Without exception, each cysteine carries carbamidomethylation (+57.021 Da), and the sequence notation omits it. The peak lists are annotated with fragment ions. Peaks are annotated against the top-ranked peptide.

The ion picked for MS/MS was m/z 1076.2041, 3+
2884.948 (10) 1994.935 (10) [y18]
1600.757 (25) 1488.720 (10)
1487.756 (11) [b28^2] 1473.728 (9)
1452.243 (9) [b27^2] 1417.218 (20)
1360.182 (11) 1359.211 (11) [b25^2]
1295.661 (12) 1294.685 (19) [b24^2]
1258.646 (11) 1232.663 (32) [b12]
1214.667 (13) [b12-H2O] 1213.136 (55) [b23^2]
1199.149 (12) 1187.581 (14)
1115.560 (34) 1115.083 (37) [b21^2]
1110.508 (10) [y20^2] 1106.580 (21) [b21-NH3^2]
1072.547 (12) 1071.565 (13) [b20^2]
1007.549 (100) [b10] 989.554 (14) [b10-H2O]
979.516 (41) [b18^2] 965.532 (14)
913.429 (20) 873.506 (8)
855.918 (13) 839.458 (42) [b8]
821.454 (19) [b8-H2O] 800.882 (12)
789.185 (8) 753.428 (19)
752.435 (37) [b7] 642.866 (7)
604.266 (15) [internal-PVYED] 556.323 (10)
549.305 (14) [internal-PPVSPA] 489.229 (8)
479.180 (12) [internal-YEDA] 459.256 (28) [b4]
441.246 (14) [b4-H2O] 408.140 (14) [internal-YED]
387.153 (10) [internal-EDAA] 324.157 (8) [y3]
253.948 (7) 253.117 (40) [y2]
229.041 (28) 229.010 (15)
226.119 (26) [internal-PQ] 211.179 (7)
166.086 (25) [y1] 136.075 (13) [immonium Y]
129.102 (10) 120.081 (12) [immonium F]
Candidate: KTQTPPVSPAPQPTEERLPSSPVYEDAASF, 90%
Modifications: none
Formula: C143H220N36O49
Precursor error: +2.3 ppm
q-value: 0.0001
Taxon: Homo sapiens
Observed mass: 3225.590 Da
Residues the ladder does not order: K1-T4, P5-V7, P9-A10, P11-Q12, P13-L18, P19-S20, P22-V23, D26-A27

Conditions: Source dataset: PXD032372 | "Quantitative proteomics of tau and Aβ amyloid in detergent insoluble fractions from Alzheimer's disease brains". Sample origin: Homo sapiens. Experimental condition: material: frontal cortex; clinical group: Alzheimer's disease. Digestion protease: Lys-N. Measured on Orbitrap Eclipse (HCD).